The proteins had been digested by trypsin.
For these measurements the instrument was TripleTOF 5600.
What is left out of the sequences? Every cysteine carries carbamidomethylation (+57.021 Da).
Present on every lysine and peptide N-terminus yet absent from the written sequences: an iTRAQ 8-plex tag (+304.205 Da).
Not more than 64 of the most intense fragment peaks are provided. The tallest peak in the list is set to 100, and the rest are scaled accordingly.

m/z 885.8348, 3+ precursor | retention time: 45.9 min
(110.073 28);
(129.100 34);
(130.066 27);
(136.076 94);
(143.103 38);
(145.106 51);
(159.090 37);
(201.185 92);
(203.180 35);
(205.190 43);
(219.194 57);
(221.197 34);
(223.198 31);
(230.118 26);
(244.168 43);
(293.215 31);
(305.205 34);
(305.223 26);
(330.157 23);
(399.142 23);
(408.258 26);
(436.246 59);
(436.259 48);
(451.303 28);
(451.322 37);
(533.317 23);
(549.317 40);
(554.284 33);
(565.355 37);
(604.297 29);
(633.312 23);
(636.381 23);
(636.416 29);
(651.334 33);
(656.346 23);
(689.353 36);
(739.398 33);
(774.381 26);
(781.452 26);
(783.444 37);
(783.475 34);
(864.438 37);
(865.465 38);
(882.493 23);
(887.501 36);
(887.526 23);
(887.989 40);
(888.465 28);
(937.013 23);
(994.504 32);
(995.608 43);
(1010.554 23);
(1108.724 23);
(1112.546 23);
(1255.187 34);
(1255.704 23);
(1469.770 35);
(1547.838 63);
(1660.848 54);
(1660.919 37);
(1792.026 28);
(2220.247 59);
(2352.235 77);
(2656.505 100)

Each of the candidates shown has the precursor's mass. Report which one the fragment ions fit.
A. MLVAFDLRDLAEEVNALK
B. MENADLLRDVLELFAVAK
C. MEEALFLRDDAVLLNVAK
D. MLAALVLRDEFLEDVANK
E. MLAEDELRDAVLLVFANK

Option E, MLAEDELRDAVLLVFANK. b and y ion matches: 4 for A, 3 for B, 3 for C, 5 for D and 13 for E.

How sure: almost certain
Peak assignments: y17 at 2220.247, b1 at 436.259, y6 at 995.608, y1 at 451.322, y2 at 565.355, b5 at 864.438, b12 at 1660.919, b13²⁺ at 887.501, b9²⁺ at 689.353, y4 at 783.475, a1 at 408.258, y7 at 1108.724, y13-H2O²⁺ at 887.526, b15²⁺ at 1010.554, b14²⁺ at 937.013